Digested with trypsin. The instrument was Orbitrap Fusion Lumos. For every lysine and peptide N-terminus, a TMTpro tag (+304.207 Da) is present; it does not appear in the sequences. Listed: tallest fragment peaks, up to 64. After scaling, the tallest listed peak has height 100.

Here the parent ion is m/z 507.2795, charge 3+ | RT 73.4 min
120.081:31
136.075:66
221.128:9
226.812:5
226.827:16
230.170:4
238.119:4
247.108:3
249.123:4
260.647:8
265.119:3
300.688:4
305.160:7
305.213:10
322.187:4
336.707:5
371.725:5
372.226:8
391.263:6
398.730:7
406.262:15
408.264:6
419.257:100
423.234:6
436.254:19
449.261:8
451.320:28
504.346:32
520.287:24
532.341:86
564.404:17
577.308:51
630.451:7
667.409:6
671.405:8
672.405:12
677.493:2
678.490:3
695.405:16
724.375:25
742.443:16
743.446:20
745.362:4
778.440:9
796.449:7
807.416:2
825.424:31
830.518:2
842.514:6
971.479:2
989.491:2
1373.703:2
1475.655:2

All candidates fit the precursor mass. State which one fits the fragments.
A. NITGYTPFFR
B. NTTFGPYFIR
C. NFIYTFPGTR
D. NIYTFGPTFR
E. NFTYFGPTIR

D, NIYTFGPTFR. The matched b and y ions number 3 for A, 1 for B, 2 for C, 11 for D and 1 for E.

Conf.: 99%
Interpreted peaks: 322.19: y2; 423.23: y3; 520.29: y4; 260.65: y4^2; 577.31: y5; 724.38: y6; 825.42: y7; 419.26: b1; 532.34: b2; 695.41: b3; 796.45: b4; 305.16: y2-NH3; 807.42: y7-H2O; 778.44: b4-H2O; 391.26: a1; 504.35: a2; 667.41: a3; 221.13: TF-CO internal; 247.11: YT-H2O internal; 249.12: TF internal; 265.12: YT internal; 120.08: imm. F; 136.08: imm. Y; 305.21: intact tag